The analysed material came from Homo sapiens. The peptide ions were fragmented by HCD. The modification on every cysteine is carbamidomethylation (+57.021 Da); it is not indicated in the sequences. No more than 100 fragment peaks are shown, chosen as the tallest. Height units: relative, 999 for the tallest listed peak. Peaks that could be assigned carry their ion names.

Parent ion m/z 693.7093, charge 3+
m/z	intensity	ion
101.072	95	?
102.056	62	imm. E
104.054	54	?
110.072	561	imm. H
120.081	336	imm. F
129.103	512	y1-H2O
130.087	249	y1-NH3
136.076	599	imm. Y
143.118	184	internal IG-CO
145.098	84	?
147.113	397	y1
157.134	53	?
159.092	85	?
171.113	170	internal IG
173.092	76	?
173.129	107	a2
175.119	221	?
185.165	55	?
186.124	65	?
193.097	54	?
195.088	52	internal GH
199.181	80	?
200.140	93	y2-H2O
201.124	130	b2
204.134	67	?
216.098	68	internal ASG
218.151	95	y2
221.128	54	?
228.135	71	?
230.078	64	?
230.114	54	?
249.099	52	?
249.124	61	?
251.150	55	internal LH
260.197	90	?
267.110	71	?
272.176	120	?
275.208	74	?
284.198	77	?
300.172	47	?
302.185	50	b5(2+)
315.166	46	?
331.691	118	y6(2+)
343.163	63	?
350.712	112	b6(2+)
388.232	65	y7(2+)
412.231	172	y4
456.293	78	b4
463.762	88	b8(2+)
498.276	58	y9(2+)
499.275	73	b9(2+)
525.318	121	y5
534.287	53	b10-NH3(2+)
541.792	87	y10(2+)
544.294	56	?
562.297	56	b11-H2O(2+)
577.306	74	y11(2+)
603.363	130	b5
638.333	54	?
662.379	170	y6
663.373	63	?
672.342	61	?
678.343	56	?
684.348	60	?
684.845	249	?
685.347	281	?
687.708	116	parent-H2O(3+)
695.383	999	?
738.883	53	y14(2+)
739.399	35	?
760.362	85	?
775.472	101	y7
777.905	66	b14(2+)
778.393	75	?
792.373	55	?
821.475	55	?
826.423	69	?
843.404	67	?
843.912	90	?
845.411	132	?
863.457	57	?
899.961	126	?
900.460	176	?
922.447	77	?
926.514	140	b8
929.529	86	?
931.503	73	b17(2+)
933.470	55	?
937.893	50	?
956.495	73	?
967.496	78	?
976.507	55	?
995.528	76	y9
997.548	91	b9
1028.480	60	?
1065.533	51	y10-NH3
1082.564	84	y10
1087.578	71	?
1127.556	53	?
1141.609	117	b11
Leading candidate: VTVRFPPEASGYLHIGHAK
Confidence: firm, 99%
Modified residues: none; Calculated mass: 2078.1061 Da; Matched intensity: 53%; Bonds covered: 14 of 18; Order not shown by the fragments: V1-T2, V3-R4, P7-E8, G16-H17